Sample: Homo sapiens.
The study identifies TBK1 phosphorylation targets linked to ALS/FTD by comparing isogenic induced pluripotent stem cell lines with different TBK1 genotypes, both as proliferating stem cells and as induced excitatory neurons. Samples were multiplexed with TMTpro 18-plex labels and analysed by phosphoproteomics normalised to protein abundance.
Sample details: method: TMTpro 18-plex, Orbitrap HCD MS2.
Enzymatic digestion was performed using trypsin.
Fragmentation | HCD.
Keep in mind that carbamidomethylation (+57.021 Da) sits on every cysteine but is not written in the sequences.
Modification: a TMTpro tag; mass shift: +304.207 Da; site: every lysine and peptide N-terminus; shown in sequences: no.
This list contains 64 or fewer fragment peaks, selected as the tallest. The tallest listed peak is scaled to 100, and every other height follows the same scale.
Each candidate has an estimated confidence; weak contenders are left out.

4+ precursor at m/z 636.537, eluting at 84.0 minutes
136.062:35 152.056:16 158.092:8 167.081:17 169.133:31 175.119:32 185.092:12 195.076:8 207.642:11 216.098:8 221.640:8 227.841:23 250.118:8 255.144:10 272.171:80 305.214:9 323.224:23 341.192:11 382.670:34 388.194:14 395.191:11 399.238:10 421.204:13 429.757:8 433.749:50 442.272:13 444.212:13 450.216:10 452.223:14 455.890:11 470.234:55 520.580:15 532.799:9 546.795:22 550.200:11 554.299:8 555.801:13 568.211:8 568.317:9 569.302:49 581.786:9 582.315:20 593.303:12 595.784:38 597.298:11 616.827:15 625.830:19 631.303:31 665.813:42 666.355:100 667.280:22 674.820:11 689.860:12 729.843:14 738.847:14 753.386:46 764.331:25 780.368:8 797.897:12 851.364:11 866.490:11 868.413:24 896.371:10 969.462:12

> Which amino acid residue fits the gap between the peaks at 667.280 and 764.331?
Here the gap is 97.051, a match for proline (P) with its residue mass of 97.053.

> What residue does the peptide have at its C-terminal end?
Arginine, written R.

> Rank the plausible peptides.
HAQRS[Phospho]PEASQTDSPVES[Phospho]PR [0.99]

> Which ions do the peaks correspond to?
158.092 [y1-NH3] | 167.081 [internal SP-H2O] | 175.119 [y1] | 185.092 [internal SP] | 216.098 [internal SQ] | 221.640 [b1^2] | 255.144 [y2-NH3] | 272.171 [y2] | 305.214 [cleaved tag] | 341.192 [y3-H3PO4] | 382.670 [y6^2] | 399.238 [b4^2] | 421.204 [b8^3] | 433.749 [b5-H3PO4^2] | 442.272 [b1] | 450.216 [b9^3] | 470.234 [y4-H3PO4] | 546.795 [b7-H3PO4^2] | 550.200 [y4-H2O] | 568.211 [y4] | 569.302 [y5-H3PO4] | 582.315 [b8-H3PO4^2] | 595.784 [b7^2] | 625.830 [b9-H3PO4^2] | 631.303 [b8^2] | 665.813 [b9-H2O^2] | 666.355 [y6-H3PO4] | 667.280 [y5] | 674.820 [b9^2] | 689.860 [b10-H3PO4^2] | 729.843 [b10-H2O^2] | 738.847 [b10^2] | 753.386 [y7-H3PO4] | 764.331 [y6] | 780.368 [b11-H2O^2] | 797.897 [b12-H3PO4^2] | 851.364 [y7] | 866.490 [b5-H3PO4] | 868.413 [y8-H3PO4] | 969.462 [y9-H3PO4]

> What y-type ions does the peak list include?
y1, y2, y4, y5, y6 and y7.